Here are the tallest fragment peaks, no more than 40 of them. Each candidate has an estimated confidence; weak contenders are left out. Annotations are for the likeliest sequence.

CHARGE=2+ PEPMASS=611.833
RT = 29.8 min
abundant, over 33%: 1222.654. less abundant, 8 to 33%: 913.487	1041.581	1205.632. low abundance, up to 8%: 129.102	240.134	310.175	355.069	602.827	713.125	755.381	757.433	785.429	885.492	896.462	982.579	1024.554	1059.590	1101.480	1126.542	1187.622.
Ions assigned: 310.175: y2 +KY, 982.579: y7, 785.429: b6, 913.487: b7 +Q, 1041.581: b8 +K, 896.462: b7-17, 1024.554: b8-17, 757.433: a6, 885.492: a7, 602.827: parent-18^2, 1222.654: parent
Call: (pyro)-QEKRFIQKY, confident, 99%
Molecular formula: C57H87N15O15; Theoretical neutral mass: 1221.6506 Da; Matched intensity: 84%; Bonds covered: 4 of 8; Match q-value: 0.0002; Protein: Abnormal spindle-like microcephaly-associated protein (ASPM, Q8IZT6); Order taken from the database: Q1-E2, K3-I6

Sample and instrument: In terms of species, the sample is from Homo sapiens. Recorded for this sample: strain: C8166; material: T cell line cells; treatment: HIV-1 IIIB infection; extract: HLA class I-bound peptides (W6/32 immunoprecipitation). Protease digestion: not performed. The data come from Orbitrap Fusion Lumos.